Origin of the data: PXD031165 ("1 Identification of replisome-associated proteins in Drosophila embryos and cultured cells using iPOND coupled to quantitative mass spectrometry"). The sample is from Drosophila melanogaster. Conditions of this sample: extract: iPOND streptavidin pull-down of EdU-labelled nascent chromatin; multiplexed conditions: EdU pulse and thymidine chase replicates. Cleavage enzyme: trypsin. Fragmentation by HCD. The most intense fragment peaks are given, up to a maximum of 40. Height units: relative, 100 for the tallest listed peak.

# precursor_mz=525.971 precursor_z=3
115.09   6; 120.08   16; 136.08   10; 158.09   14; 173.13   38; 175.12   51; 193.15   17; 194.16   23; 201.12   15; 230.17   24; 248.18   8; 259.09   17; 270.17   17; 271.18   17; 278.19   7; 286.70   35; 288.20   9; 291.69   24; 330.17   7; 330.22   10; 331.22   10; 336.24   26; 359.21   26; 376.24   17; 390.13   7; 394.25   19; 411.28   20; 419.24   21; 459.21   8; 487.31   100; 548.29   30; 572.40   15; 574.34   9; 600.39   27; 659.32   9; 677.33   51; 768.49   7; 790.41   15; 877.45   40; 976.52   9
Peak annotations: 175.12 = y_1 +R, 288.20 = y_2 +L, 419.24 = y_3 +M, 548.29 = y_4 +E, 677.33 = y_5 +E, 790.41 = y_6 +I, 877.45 = y_7 +S, 976.52 = y_8 +V, 487.31 = b_2 +EK(+229.16), 600.39 = b_3 +I, 158.09 = y_1-NH3, 271.18 = y_2-NH3, 659.32 = y_5-H2O, 330.17 = y_5-H2O^2+, 291.69 = b_3-H2O^2+, 768.49 = b_5-H2O, 572.40 = a_3, 173.13 = int SI-CO, 201.12 = int SI, 259.09 = int EE, 390.13 = int EEM, 459.21 = int SIEE, 230.17 = tag ion
Interpretation: EK(+229.16)IVSIEEMLR
P(correct): 0.99
Elemental formula: C66[13C]4H123N16[15N]O21S | Share of listed intensity explained: 67% | Backbone bonds with an ion: 9 of 10 | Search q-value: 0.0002 | Protein: NADPH:adrenodoxin oxidoreductase, mitochondrial (dare, Q9V3T9) | Species: Drosophila melanogaster | Precursor neutral mass: 1574.891 Da